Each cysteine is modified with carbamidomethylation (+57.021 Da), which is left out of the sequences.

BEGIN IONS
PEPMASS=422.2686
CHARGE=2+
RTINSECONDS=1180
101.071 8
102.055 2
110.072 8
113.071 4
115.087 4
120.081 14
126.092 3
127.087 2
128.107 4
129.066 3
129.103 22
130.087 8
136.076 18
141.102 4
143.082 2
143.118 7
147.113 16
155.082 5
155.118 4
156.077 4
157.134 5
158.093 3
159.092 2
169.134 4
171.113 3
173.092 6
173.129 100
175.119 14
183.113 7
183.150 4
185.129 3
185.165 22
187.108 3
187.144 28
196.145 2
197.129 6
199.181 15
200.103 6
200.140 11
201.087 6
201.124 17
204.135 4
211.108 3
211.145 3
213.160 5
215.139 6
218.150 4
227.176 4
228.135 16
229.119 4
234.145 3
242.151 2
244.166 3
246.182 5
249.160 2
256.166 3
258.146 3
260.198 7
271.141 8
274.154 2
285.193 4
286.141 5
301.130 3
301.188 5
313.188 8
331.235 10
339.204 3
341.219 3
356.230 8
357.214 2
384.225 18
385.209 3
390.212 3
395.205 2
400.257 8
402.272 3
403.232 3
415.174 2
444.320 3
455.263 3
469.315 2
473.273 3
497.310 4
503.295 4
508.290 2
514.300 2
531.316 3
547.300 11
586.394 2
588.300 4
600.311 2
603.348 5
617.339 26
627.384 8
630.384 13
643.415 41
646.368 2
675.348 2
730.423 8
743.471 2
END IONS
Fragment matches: 173.129 (a2+) | 643.415 (y7+) | 129.103 (y1-H2O+) | 201.124 (b2+) | 147.113 (y1+) | 228.135 (int. VGA) | 331.235 (y3+) | 130.087 (y1-NH3+) | 313.188 (int. GAAI) | 183.113 (b2-H2O+) | 260.198 (y2+) | 200.103 (int. GAA) | 258.146 (b3+) | 256.166 (int. AAI) | 444.320 (y4+) | 586.394 (y6+)
Candidate: TVGAAIAIK
Confidence in the match: almost certain, 99%
Calculated monoisotopic mass: 842.5226 Da; Error: +0.1 ppm; Backbone bonds with an ion: 6 of 8; Neutral mass: 842.523 Da; Order taken from the database: T1-V2

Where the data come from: Experimental condition: organism: mouse gut microbiome with Escherichia coli spike-in; material: feces peptides spiked with E. coli peptides; treatment: 13C-labeled E. coli peptide spike-in; dose: 2 atom% 13C. The peptides come from proteins digested with trypsin. Instrument: Orbitrap Fusion, HCD.